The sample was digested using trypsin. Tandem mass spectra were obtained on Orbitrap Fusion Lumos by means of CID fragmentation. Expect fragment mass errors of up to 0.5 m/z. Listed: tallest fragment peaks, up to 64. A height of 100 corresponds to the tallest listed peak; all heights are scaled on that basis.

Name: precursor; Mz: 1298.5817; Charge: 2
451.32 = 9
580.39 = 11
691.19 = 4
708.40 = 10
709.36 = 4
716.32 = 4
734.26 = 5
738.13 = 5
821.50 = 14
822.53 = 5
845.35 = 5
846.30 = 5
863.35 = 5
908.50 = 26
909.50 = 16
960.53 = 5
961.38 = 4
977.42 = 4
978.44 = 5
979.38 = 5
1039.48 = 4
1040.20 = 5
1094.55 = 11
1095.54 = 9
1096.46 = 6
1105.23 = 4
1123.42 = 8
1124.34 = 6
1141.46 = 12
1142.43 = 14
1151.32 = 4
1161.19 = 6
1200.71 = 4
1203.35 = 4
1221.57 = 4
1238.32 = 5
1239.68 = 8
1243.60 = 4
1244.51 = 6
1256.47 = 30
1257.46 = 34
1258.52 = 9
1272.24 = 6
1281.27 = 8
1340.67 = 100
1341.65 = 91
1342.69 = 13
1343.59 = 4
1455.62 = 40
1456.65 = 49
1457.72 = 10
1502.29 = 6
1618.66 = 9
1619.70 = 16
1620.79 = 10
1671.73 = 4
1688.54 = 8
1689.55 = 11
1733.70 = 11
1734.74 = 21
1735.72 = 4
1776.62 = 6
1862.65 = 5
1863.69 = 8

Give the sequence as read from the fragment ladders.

Precursor m/z 1298.5817 at 2+ works out to 2595.149 Da neutral mass.

y ions: C-terminus first, starting mass water plus a proton (19.018):
y1 451.32: +432.30 = K(+304.21)
y2 580.39: +129.07 = E
y3 708.40: +128.01 = Q
y4 821.50: +113.10 = L/I
y5 908.50: +87.00 = S
y6 1094.55: +186.05 = W
y7 1243.60: +149.05 = C(+45.99)
y8 1340.67: +97.07 = P
y9 1455.62: +114.95 = D
y10 1618.66: +163.04 = Y
y11 1733.70: +115.04 = D
y12 1862.65: +128.95 = E
From the final y ion to the whole peptide (MH+): 733.51 = a gap (residues unknown)

b ladder (N-terminus first), start = proton (1.007):
b ion 734.26: +733.25 = a gap (residues unknown)
b ion 863.35: +129.09 = E
b ion 978.44: +115.09 = D
b ion 1141.46: +163.02 = Y
b ion 1256.47: +115.01 = D
b ion 1688.54: +432.07 = perhaps K(+304.21)

Together the steps give [733.25 Da]EDYDPC[+45.9877]WSLQEK[+304.2071], with each open stretch written as its mass. Any L could be I.

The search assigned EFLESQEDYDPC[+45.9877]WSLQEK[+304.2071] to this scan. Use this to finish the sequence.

733.25 = EFLESQ (calculated 733.328)
Its calculated mass is 2595.147 Da, and the precursor gives 2595.149.

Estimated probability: 99%
Identified fragments:
451.32: y1
580.39: y2
708.40: y3
821.50: y4
908.50: y5
1094.55: y6
1243.60: y7
1340.67: y8
1455.62: y9
1618.66: y10
1733.70: y11
1862.65: y12
1039.48: y14^2
734.26: b6
863.35: b7
978.44: b8
1141.46: b9
1256.47: b10
1688.54: b13
716.32: b6-18
845.35: b7-18
846.30: b7-17
1123.42: b9-18
1238.32: b10-18
709.36: y3 13C
822.53: y4 13C
909.50: y5 13C
1095.54: y6 13C
1341.65: y8 13C